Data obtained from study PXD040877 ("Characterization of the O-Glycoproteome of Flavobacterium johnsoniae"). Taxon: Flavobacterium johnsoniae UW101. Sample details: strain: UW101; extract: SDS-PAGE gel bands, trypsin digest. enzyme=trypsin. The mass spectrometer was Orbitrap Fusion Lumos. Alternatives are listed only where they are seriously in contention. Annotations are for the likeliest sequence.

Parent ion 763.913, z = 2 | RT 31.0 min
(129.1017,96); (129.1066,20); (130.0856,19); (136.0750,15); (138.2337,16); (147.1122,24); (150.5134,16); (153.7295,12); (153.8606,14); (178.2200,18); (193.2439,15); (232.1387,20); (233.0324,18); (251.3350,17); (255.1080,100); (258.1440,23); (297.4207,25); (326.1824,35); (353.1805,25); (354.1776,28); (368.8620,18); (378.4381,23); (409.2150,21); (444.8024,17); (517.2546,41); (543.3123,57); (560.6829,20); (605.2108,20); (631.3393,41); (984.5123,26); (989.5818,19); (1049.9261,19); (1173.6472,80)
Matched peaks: y1 (147.1122); y5 (543.3123); y10 (1173.6472); b3 (255.1080); b4 (354.1776); b9 (984.5123); y1-H2O (129.1017); y1-NH3 (130.0856); y2-H2O (258.1440); a4 (326.1824); int PKEYI (631.3393); imm Y (136.0750)
Sequence: (+26)-GGNVPKEYIPAVEK
Probability: 30%